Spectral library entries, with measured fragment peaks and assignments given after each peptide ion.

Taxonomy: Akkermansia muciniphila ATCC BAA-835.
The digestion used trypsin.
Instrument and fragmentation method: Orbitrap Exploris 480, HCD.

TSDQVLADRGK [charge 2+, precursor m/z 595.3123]
101.071 4 immonium Q
129.103 3 y1-H2O
143.082 3
161.092 14 a2
171.077 3 b2-H2O
175.119 9
189.087 14 b2
200.140 2
244.093 14 internal DQ
286.104 11 b3-H2O
304.114 8 b3
313.116 2 internal SDQ-H2O
321.140 15
331.124 7 internal SDQ
343.163 6 internal DQV
360.235 14 y3
404.178 3 a4
414.162 5 b4-H2O
415.146 3 b4-NH3
418.204 3
430.196 3 internal SDQV
432.173 24 b4
434.755 5 y8-H2O++
435.247 17 y8-NH3++
443.760 8 y8++
456.255 2 internal LADR
458.230 2
461.760 2
475.263 13 y4
483.752 2
485.238 2 b9-NH3++
486.221 4
496.206 3
501.273 15 y9++
503.247 7 a5
513.234 4 b5-H2O
514.219 3 b5-NH3
528.291 2 y5-H2O
531.246 10 b5
536.279 2 y10-NH3++
544.788 11 y10++
546.299 48 y5
560.301 3
561.289 4
564.297 2
573.302 2
577.328 21
578.312 11
586.305 6 precursor-H2O++
586.802 6 precursor-NH3++
630.359 2
641.370 4 y6-H2O
642.363 3 y6-NH3
644.327 2 b6
659.383 100 y6
740.431 2
758.452 48 y7
869.482 7 y8-NH3
873.452 2
886.509 17 y8
984.523 3
1001.539 18 y9
1061.540 2
1088.565 2 y10
Estimated confidence: 0.99

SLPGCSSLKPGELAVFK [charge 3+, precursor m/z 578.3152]
101.071 7
102.055 15 immonium E
104.053 12
110.072 12
115.087 7
120.081 53 immonium F
129.102 100 y1-H2O
130.087 8 y1-NH3
136.076 44
143.118 16 internal AV-CO
147.113 21 y1
171.114 7 internal AV
173.128 95 a2
175.091 8
175.119 15
201.123 28 b2
244.166 13
258.091 7 internal PGC
294.181 23 y2
335.124 11
345.124 10 internal PGCS
373.691 9
374.191 18
403.198 38
406.164 8
414.146 8
430.748 42 y8++
431.189 8
432.156 8 internal PGCSS
468.244 8 internal PGELA
492.776 9
503.750 8
511.610 71 y15+++
517.246 10 a6
527.229 12 b6-H2O
527.784 10
545.240 13 b6
550.266 26
567.312 8 internal PGELAV
570.789 11
572.316 10 precursor-H2O+++
572.657 7
575.310 7
599.824 8
632.862 15
637.371 14
673.336 20
688.384 9
689.873 13 y13++
718.389 39 y14++
729.470 7
745.922 7
746.406 7 y7-NH3
750.448 13
763.430 12 y7
766.912 66 y15++
772.391 10
799.428 12
821.479 12
843.498 11
860.487 61 y8
988.581 10 y9
1140.577 7
1239.638 8
Estimated confidence: 0.99